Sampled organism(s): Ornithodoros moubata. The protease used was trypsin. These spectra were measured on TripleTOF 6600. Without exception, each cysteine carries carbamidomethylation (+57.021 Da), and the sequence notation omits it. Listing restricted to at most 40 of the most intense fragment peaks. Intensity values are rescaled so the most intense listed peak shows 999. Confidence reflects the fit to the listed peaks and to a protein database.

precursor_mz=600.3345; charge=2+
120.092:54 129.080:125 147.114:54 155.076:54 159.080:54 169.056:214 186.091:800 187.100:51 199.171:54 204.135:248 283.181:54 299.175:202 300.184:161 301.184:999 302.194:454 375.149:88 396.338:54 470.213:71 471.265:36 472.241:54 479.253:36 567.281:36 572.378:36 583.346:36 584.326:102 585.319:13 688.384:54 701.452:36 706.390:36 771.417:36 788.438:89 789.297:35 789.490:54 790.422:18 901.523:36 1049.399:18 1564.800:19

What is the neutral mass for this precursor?
In daltons, 1198.654, from (m/z − 1.00728) × 2.

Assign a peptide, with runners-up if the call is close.
  GQILTDGTIPGK [confident]

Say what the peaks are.
147.114: y1
159.080: int GT
169.056: b2-NH3
186.091: b2
187.100: y2-NH3
204.135: y2
283.181: y3-H2O
299.175: b3
301.184: y3
771.417: y8-NH3
788.438: y8
901.523: y9

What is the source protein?
TEP1-F (Q8IT76), residues 504 to 515.

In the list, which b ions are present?
b2 and b3.

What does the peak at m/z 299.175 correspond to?
m/z 299.175 represents b3, namely the first 3 residues (GQI), charge 1+.